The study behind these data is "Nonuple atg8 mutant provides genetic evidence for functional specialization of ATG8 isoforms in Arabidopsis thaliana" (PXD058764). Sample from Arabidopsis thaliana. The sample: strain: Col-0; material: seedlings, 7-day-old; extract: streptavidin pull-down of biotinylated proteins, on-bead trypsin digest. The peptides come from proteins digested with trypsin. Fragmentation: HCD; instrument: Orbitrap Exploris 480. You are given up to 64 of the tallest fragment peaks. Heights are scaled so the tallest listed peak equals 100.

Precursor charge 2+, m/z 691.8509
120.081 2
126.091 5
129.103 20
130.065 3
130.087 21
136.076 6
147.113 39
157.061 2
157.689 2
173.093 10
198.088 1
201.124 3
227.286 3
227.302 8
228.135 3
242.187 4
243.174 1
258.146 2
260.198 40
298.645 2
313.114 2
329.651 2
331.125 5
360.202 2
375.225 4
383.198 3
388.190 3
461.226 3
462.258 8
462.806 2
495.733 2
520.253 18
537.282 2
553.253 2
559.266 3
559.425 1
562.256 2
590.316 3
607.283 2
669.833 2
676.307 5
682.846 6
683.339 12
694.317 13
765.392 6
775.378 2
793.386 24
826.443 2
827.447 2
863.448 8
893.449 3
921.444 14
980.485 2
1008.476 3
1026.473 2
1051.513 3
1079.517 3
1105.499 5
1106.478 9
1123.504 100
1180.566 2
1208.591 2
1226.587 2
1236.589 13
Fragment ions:
- imm. F, 120.081
- y1-H2O, 129.103
- y1-NH3, 130.087
- y1, 147.113
- internal VQ, 228.135
- y2-H2O, 242.187
- y2-NH3, 243.174
- y2, 260.198
- internal QSD-H2O, 313.114
- internal QSD, 331.125
- y3, 375.225
- b7-H2O²⁺, 388.190
- b8²⁺, 461.226
- y4, 462.258
- b9-H2O²⁺, 495.733
- b4, 520.253
- b10-H2O²⁺, 553.253
- b10²⁺, 562.256
- y5, 590.316
- b5, 607.283
- b6-H2O, 676.307
- p-H2O²⁺, 682.846
- p-NH3²⁺, 683.339
- b6, 694.317
- a7, 765.392
- b7-H2O, 775.378
- b7, 793.386
- y8, 863.448
- a8, 893.449
- b8, 921.444
- a9, 980.485
- b9, 1008.476
- y10, 1079.517
- b10-H2O, 1105.499
- b10-NH3, 1106.478
- b10, 1123.504
- y11-H2O, 1208.591
- y11, 1226.587
- b11, 1236.589
Putative peptide: RFTDSSVQSDIK
Reliability: 0.99
PTMs: none; Chemical formula: C58H95N17O22; Calculated monoisotopic mass: 1381.6838 Da; Share of listed intensity explained: 85%; Backbone bonds with an ion: 10 of 11; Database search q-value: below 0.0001; Protein match: Heat shock 70 kDa protein 3 (HSP70-3, O65719); Protein positions: 80-91; Organism: Arabidopsis thaliana; Residues whose order the peaks leave open: T3-D4